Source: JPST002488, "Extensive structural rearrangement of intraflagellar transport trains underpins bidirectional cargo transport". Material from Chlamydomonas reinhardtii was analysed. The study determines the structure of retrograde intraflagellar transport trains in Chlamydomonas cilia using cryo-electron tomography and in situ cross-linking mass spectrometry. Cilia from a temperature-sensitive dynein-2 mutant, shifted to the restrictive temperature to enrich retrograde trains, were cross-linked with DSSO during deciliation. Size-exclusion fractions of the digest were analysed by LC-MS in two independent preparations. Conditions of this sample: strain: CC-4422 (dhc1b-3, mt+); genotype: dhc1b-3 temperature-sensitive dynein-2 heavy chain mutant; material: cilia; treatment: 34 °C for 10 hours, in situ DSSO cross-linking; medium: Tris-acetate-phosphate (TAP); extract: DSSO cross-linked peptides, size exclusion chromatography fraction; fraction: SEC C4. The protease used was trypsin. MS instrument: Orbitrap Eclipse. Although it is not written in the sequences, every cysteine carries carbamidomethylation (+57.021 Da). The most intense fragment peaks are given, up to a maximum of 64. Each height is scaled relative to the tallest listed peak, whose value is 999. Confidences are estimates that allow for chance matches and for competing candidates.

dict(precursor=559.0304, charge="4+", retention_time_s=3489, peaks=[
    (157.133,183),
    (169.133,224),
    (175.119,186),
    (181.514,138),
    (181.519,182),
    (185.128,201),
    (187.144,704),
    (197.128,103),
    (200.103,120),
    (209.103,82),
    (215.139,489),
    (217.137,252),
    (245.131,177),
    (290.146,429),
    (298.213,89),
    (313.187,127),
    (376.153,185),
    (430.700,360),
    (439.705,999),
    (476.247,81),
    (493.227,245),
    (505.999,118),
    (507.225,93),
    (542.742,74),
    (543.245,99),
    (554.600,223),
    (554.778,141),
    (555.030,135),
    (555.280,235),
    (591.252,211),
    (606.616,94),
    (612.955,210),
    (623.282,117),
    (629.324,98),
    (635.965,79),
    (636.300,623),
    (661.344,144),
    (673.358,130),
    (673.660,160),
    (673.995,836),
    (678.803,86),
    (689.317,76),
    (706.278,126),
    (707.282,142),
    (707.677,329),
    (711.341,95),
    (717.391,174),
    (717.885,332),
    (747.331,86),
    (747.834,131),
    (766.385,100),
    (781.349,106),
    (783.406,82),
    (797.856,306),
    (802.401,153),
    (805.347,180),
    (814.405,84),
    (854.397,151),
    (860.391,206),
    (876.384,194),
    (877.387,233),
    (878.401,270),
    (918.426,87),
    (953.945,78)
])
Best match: LTIAQITHAAEAHAVDWDDR
Match probability: 0.99
Molecular formula: C97H149N29O32; Calculated mass: 2232.0923 Da; Precursor error: +0.1 ppm; Explained intensity: 29%; Backbone bonds with an ion: 10 of 19; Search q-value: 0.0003; Source protein: Uncharacterized protein (CHLRE_01g025400v5, A0A2K3E6E5); Location: 3555-3574; Neutral mass: 2232.092 Da; Order not shown by the fragments: L1-T2, A4-E11, W17-D18
Annotation: 175.119 is y1, 187.144 is a2, 197.128 is b2-H2O, 215.139 is b2, 290.146 is y2, 313.187 is internal IAQ, 507.225 is y8++, 542.742 is y9++, 543.245 is y9++ isotope, 554.778 is precursor-NH3++++, 555.030 is precursor-NH3++++ isotope, 555.280 is precursor-NH3++++ 2nd isotope, 591.252 is y4, 635.965 is y17+++, 673.660 is y18+++, 706.278 is y5, 805.347 is y6, 876.384 is y7